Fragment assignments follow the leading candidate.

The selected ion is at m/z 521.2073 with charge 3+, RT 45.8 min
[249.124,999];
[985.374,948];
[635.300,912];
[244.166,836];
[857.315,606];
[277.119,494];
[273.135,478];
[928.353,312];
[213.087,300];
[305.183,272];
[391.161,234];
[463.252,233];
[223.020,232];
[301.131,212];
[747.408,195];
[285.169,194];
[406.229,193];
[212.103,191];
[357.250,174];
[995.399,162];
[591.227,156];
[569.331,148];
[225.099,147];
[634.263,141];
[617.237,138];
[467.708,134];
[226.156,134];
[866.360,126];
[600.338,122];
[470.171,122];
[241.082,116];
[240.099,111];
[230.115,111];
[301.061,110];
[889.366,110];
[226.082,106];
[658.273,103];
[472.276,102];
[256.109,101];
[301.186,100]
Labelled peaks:
305.18	y3 +GTK
406.23	y4 +T
463.25	y5 +G
635.30	y7 +DG
857.32	y8 +C[Cysteinyl]
928.35	y9 +A
985.37	y10 +G
277.12	b2 +FE
391.16	b3 +N
634.26	b5 +WG
617.24	b5-NH3
249.12	a2
273.14	internal NW-CO
301.13	internal NW
Peptide matches: {"FENWGAC[Cysteinyl]DGGTGTK": "90%"}
Modifications: cysteinylation on C7
Error: +1.8 ppm
Bonds covered: 9 of 13
Source protein: Midkine (MDK, P21741)
Protein positions: 88-101
Species: Homo sapiens
Residues whose order the peaks leave open: F1-E2, D8-G9, G12-K14

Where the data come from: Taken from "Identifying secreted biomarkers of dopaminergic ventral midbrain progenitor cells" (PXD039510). Material from Homo sapiens was analysed. Recorded for this sample: method: label-free LC-MS/MS, Q Exactive HF-X. The peptides come from proteins digested with trypsin. Fragmentation used: HCD.